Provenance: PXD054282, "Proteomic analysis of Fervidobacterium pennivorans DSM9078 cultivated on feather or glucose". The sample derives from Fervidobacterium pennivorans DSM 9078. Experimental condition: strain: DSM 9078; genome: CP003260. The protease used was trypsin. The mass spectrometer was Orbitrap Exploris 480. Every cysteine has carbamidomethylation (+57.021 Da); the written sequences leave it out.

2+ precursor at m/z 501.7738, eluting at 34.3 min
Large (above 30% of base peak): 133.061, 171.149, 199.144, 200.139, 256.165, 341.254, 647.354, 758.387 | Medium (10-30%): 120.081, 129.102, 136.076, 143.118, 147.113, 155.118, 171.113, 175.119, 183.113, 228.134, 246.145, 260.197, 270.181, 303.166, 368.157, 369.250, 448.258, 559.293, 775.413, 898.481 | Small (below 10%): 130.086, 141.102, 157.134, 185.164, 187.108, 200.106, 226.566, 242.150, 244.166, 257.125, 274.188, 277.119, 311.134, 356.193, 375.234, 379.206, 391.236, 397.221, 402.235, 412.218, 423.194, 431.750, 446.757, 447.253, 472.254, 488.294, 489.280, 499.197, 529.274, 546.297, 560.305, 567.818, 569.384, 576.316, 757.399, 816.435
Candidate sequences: {"NLQAQGMLK": "firm, 99%"}
Modifications: none
Monoisotopic mass: 1001.5328 Da
Precursor mass error: +0.2 ppm
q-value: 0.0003
Protein match: Adenosylhomocysteinase (Ferpe_0375, H9UAH2)
Species: Fervidobacterium pennivorans
Peak labels: 147.113 [y1], 260.197 [y2], 391.236 [y3], 448.258 [y4], 576.316 [y5], 647.354 [y6], 775.413 [y7], 228.134 [b2], 356.193 [b3], 129.102 [y1-H2O], 130.086 [y1-NH3], 559.293 [y5-NH3], 758.387 [y7-NH3], 200.139 [a2], 257.125 [int(AQG)]